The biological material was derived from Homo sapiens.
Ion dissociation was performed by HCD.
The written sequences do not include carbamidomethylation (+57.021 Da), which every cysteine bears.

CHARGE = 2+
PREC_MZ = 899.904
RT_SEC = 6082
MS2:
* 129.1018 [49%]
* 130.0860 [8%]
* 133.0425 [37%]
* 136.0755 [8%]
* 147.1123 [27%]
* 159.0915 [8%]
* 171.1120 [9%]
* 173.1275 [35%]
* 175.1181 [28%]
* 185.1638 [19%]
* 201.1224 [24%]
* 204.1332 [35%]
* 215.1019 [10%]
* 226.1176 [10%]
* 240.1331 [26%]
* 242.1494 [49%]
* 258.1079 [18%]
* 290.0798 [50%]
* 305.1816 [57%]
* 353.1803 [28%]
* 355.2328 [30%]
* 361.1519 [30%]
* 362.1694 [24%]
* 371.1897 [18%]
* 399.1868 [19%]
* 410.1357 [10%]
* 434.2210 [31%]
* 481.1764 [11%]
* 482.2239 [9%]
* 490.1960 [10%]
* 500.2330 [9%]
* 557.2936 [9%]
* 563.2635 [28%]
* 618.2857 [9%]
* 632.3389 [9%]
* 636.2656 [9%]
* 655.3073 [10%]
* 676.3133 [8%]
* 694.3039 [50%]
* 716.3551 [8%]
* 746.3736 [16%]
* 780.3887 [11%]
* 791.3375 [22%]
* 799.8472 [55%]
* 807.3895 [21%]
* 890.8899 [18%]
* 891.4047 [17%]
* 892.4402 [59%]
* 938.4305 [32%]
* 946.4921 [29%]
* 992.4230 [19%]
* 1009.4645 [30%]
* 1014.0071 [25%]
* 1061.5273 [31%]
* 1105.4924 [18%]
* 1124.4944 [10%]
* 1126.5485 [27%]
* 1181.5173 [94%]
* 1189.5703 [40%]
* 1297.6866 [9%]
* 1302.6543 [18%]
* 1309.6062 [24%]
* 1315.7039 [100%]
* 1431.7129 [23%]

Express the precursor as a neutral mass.
The value is 1797.793 Da, the product of (m/z − 1.00728) and 2.

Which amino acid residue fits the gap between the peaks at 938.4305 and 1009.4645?
The spacing of 71.0340 matches alanine (A), whose residue mass is 71.0371.

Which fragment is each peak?
y1 +K (147.1123), y2 +G (204.1332), y3 +T (305.1816), y4 +E (434.2210), y5 +E (563.2635), y6 +M (694.3039), y7 +I (807.3895), y8 +M (938.4305), y9 +A (1009.4645), y10 +D (1124.4944), y11 +G (1181.5173), y12 +K (1309.6062), y12++ (655.3073), y14++ +CE (799.8472), b2 +SL (201.1224), b3 +C (361.1519), b4 +E (490.1960), b5 +K (618.2857), b9 (992.4230), b10 +I (1105.4924), y1-H2O (129.1018), y1-NH3 (130.0860), y14-NH3++ (791.3375), a2 (173.1275), parent-H2O++ (890.8899), int CE (290.0798), C(cam) immonium (133.0425)

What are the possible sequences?
SLCEKGDAMIMEETGK [high]